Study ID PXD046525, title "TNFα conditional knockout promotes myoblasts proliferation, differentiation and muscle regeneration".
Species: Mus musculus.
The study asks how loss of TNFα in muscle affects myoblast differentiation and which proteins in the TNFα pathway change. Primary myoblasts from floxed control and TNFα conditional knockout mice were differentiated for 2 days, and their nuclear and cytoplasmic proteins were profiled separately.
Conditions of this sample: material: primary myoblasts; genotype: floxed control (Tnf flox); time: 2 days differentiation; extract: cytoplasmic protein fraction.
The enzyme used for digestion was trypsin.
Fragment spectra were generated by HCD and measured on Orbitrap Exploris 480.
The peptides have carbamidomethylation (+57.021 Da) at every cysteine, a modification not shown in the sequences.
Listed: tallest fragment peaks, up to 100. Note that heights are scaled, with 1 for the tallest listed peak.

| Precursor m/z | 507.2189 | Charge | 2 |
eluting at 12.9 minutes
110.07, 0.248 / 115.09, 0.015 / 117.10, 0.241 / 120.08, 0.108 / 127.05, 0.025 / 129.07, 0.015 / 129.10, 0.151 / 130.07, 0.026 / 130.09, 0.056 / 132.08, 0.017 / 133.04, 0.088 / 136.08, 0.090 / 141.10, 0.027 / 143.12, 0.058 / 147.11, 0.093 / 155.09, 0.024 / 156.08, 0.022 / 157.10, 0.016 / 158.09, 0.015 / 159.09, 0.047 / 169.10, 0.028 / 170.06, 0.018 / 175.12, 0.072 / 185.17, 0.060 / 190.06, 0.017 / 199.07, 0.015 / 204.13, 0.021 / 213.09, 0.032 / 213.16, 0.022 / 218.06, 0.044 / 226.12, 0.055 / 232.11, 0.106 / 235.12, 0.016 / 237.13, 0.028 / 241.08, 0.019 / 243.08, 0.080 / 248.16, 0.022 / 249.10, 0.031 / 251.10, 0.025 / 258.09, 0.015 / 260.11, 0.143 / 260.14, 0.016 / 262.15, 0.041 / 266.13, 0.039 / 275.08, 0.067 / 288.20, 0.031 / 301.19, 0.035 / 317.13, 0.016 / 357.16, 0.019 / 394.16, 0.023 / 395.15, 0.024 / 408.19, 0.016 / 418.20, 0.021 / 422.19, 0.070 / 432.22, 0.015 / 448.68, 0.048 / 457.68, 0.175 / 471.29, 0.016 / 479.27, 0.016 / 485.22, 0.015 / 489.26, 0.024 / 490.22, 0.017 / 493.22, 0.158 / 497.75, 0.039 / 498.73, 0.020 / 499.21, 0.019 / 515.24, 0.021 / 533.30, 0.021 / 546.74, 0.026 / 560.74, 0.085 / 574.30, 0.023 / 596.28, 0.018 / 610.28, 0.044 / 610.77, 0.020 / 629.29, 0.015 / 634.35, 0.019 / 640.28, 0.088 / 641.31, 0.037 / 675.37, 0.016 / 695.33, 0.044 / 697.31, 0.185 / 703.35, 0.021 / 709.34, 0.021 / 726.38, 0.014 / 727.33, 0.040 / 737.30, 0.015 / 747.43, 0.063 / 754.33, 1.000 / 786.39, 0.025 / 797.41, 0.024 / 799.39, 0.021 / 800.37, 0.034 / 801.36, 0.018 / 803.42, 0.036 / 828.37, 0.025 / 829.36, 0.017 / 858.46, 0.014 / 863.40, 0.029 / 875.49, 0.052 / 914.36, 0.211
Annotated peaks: {"y1": 175.12, "y2": 262.15, "y3": 422.19, "y4": 493.22, "y5": 640.28, "y6": 697.31, "y7": 754.33, "y8": 914.36, "y8^2": 457.68, "b2": 260.11, "b3": 317.13, "y1-NH3": 158.09, "y7-NH3": 737.30, "y8-H2O^2": 448.68, "a2": 232.11, "CG-CO internal": 190.06, "CG internal": 218.06, "CGG internal": 275.08, "immonium F": 120.08, "immonium C(cam)": 133.04}
Rank 1: VCGGFACSR - 99%
Elemental formula: C40H64N14O13S2; Calculated monoisotopic mass: 1012.4219 Da; Explained intensity: 48%; Cleavages seen: 8 of 8; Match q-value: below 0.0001